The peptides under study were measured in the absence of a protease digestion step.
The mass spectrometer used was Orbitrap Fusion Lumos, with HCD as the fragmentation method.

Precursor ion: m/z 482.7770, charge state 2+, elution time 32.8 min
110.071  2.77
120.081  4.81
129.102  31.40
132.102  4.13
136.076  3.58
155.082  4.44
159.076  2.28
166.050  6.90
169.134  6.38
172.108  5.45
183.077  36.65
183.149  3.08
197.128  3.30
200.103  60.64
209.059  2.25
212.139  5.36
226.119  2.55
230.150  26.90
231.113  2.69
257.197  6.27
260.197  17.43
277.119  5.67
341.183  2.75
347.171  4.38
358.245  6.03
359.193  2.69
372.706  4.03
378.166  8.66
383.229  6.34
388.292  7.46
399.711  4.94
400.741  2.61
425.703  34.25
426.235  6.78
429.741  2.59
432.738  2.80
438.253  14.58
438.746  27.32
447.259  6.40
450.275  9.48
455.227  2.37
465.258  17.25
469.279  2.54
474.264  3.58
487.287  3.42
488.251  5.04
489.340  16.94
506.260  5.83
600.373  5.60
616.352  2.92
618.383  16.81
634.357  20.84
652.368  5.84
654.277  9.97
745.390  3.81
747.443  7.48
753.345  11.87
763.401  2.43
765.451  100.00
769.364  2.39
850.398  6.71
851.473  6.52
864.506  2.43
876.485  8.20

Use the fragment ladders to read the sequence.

The uncharged mass of the precursor at m/z 482.7770 (2+) is 963.539 Da.

y series, C-terminal end first, starting from the mass of water plus a proton (19.018):
y1 132.102: +113.084 = L/I
y2 260.197: +128.095 = K
y3 388.292: +128.095 = K
y4 489.340: +101.048 = T
y5 618.383: +129.043 = E
y6 765.451: +147.068 = F
Beyond the last y ion, up to the whole peptide (MH+): 199.10 = a gap that fits A + Q (order open)

b series, read from the N-terminus, beginning at a proton (1.007):
b2 200.103: +199.096 = a gap that fits A + Q (order open)
b3 347.171: +147.068 = F

Reading, N- to C-terminus: [199.096]FETKKL (unresolved stretches are given as masses). Leu and Ile weigh the same, so both are written L.

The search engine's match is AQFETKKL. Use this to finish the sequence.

199.096 = AQ (calculated 199.096)
The whole peptide comes to 963.539 Da, against 963.539 measured.

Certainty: 99%
Labelled peaks: 120.081 imm(F) | 132.102 y1 | 172.108 a2 | 183.077 b2-17 | 200.103 b2 | 212.139 internal TK-18 | 230.150 internal TK | 257.197 internal KK | 260.197 y2 | 277.119 internal FE | 341.183 internal ETK-18 | 347.171 b3 | 358.245 internal TKK | 359.193 internal ETK | 378.166 internal FET | 383.229 y6(2+) | 388.292 y3 | 438.253 y7-18(2+) | 438.746 y7-17(2+) | 447.259 y7(2+) | 474.264 p-17(2+) | 487.287 internal ETKK | 489.340 y4 | 506.260 internal FETK | 600.373 y5-18 | 618.383 y5 | 747.443 y6-18 | 765.451 y6 | 876.485 y7-17